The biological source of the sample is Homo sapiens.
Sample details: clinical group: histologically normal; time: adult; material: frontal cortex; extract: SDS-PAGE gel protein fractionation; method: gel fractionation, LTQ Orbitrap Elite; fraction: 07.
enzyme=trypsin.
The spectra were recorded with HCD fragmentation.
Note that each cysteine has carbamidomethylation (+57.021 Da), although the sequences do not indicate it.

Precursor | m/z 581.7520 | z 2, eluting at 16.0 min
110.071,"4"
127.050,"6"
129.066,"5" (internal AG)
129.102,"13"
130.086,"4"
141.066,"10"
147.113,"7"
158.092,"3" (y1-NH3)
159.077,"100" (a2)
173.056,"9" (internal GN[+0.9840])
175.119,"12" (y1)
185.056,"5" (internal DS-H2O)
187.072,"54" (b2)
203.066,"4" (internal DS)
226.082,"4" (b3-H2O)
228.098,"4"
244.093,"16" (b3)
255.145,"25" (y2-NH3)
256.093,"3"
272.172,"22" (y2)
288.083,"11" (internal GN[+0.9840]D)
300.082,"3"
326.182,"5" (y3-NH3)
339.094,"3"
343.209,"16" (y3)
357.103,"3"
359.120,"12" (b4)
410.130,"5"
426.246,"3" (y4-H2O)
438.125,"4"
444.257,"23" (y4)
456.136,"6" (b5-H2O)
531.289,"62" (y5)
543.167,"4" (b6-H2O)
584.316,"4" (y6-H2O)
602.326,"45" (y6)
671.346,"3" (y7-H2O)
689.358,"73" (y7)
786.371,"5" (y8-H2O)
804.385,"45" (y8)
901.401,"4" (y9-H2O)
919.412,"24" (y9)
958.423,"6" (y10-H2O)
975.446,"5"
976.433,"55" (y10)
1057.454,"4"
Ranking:
  DAGN[+0.9840]DSASTAPR | firm
Theoretical neutral mass: 1161.4898 Da; Mass error: -0.3 ppm; Explained intensity: 89%; Species: Homo sapiens